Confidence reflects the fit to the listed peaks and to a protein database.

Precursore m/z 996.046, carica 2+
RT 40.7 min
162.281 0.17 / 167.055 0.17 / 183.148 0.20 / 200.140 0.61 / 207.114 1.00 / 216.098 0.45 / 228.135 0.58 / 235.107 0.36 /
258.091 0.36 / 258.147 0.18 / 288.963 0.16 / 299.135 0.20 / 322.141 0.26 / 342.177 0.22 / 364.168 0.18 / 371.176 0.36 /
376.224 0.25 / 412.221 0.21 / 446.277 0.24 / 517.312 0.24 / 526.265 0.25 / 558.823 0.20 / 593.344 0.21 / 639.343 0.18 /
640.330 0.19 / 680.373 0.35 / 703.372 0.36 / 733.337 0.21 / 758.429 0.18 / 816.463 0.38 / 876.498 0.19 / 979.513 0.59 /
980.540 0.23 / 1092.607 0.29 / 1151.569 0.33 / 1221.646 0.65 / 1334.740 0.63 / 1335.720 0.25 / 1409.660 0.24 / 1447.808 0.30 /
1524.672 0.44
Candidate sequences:
  NINTTLIELYINNVQTK (0.99)
Mods: none; Chemical formula: C88H147N23O29; Theoretical neutral mass: 1990.0735 Da; Cleavages seen: 10 of 16; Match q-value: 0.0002; Neutral mass: 1990.077 Da; Order not fixed by the main ion series: N1-I2, N12-V14, Q15-K17
Ions assigned:
376.224,y3
703.372,y6
816.463,y7
979.513,y8
1092.607,y9
1221.646,y10
1334.740,y11
1447.808,y12
228.135,b2
342.177,b3
526.265,b5-H2O
639.343,b6-H2O
640.330,b6-NH3
200.140,a2
216.098,int(NT)
Probable co-eluting peptide: SFSFDEENEDIYAWLK/2 at m/z 996.95, with b2 235.107, b3 322.141, y3 446.277, y4 517.312, y5 680.373, y9 1151.569, y11 1409.660

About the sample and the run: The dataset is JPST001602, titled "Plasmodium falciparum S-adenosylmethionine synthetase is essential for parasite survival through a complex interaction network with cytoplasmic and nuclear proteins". Recorded for this sample: organism: Plasmodium falciparum; strain: NF54; extract: streptavidin pull-down of biotinylated proteins; method: nanoLC-MS/MS Orbitrap Exploris 480 DDA positive mode. The digestion used trypsin. The fragmentation method was HCD.